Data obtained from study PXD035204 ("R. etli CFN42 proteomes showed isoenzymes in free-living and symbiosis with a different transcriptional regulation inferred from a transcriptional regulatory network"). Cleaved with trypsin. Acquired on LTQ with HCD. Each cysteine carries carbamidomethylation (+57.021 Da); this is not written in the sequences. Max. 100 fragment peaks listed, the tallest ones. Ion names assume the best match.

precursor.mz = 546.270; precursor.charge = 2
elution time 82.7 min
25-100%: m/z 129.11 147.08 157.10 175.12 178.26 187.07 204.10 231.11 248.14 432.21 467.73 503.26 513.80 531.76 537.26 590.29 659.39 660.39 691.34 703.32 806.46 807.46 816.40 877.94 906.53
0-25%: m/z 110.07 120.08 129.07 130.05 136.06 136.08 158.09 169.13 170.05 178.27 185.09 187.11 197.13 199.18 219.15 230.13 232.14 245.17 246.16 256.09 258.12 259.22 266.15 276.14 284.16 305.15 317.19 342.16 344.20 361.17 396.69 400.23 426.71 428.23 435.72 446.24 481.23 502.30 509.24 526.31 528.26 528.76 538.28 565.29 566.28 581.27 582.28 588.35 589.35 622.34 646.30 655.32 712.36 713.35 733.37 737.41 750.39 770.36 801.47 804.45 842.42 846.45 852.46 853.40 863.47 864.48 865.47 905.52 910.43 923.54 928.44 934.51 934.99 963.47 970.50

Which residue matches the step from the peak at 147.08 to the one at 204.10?
The interval measures 57.02 and matches glycine (G), residue mass 57.02.

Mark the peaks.
147.08: y1 +Q
204.10: y2 +G
305.15: y3 +T
509.24: y5 +FG
646.30: y6 +H
703.32: y7 +G
816.40: y8 +I
963.47: y9 +F
276.14: b2 +QF
446.24: b4 +IG
129.07: y1-H2O
130.05: y1-NH3
187.07: y2-NH3
258.12: b2-H2O
428.23: b4-H2O
565.29: b5-H2O
566.28: b5-NH3
712.36: b6-H2O
713.35: b6-NH3
770.36: b7-NH3
435.72: b8-H2O 2+
928.44: b9-NH3
248.14: a2
537.26: parent-H2O 2+
342.16: internal-GHF
110.07: imm H
120.08: imm F

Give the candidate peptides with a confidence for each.
1) QFIGHFGTGQ 99%
Probable second peptide in the scan: SPVFAAQTLR, charge 2, m/z 545.31; its peaks: y1 175.12, b2 185.09, b3 284.16, y5 588.35, y6 659.39, y7 806.46, y8 905.52